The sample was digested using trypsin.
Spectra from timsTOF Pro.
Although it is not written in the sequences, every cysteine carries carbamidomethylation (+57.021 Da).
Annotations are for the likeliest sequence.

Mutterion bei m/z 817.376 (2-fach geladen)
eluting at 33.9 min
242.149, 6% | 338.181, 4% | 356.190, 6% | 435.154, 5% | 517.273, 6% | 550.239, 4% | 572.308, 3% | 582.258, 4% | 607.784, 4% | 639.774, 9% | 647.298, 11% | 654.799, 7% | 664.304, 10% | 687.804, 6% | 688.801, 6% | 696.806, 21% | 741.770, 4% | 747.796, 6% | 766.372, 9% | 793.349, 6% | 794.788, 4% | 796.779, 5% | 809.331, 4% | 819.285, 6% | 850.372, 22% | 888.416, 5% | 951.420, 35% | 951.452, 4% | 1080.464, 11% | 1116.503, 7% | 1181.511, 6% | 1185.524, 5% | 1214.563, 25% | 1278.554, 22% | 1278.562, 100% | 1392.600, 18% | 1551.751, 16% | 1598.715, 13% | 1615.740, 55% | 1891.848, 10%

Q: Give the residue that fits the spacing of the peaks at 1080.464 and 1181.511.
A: The interval measures 101.047 and matches threonine (T), residue mass 101.048.

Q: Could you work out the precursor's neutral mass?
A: 1632.737 Da; that is (m/z − 1.00728) times 2.

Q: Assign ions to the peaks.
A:
b2 242.149
b3-H2O 338.181
b3 356.190
int TGEM(ox) 435.154
y5 517.273
y11-H2O²⁺ 582.258
y6 664.304
y13-H2O²⁺ 687.804
y13²⁺ 696.806
b7-H2O 766.372
y7 793.349
y8 850.372
y9 951.420
y10 1080.464
y11 1181.511
y12-CH4SO 1214.563
y12 1278.562
y13 1392.600

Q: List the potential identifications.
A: QLNPTETGEM(ox)VAGDR - 99%

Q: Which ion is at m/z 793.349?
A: m/z 793.349 is identified as y7, representing the last 7 residues (EMVAGDR), charge 1+.

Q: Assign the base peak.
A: That's y12 at m/z 1278.562, in other words the last 12 residues (PTETGEMVAGDR), charge 1+.

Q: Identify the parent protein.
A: Serpin peptidase inhibitor, clade G (C1 inhibitor), member 1 (LOC115191959, A0A673Y844, Salmo trutta), residues 157 to 171.